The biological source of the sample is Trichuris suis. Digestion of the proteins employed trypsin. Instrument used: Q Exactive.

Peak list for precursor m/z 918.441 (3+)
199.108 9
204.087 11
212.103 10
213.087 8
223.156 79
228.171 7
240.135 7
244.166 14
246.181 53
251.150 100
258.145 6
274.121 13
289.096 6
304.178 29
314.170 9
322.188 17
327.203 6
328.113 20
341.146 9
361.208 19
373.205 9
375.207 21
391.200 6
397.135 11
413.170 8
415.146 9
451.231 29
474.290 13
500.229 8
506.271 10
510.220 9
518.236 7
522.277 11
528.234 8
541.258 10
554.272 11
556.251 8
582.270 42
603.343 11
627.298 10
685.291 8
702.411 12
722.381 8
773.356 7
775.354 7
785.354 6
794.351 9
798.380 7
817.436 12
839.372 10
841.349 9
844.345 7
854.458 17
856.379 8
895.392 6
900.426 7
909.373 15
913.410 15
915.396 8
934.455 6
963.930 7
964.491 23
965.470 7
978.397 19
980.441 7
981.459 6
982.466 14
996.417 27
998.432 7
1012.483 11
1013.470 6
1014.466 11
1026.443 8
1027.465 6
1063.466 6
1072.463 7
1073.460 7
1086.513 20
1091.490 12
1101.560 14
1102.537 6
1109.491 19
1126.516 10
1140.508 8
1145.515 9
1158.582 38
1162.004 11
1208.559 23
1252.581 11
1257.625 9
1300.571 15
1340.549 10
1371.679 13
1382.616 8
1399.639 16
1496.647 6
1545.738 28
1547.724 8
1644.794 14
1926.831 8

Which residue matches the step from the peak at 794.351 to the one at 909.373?
The peaks are 115.022 apart, matching aspartate (D) with residue mass 115.027.

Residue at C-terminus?
Lysine (K)

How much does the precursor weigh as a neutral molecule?
Multiplying (m/z − 1.00728) by 3 gives a neutral mass of 2752.301 Da.

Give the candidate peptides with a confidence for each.
HLAEMPDDSIVC[Propionamide]NVGHFDVEIDVK
Assignment confidence: probable

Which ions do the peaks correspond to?
* 213.087 = internal PD
* 223.156 = a2
* 228.171 = y2-H2O
* 246.181 = y2
* 251.150 = b2
* 274.121 = internal VC[Propionamide]
* 289.096 = internal C[Propionamide]N
* 304.178 = b3-H2O
* 314.170 = internal LAE
* 322.188 = b3
* 328.113 = internal PDD
* 361.208 = y3
* 415.146 = internal PDDS
* 451.231 = b4
* 474.290 = y4
* 528.234 = internal PDDSI
* 554.272 = a5
* 582.270 = b5
* 603.343 = y5
* 627.298 = internal PDDSIV
* 702.411 = y6
* 794.351 = b7
* 817.436 = y7
* 895.392 = b16(2+)
* 909.373 = b8
* 964.491 = y8
* 978.397 = b9-H2O
* 996.417 = b9
* 1026.443 = b18(2+)
* 1086.513 = y19(2+)
* 1091.490 = b10-H2O
* 1101.560 = y9
* 1109.491 = b10
* 1140.508 = b20(2+)
* 1158.582 = y10
* 1208.559 = b11
* 1257.625 = y11
* 1371.679 = y12
* 1382.616 = b12
* 1496.647 = b13
* 1545.738 = y13
* 1644.794 = y14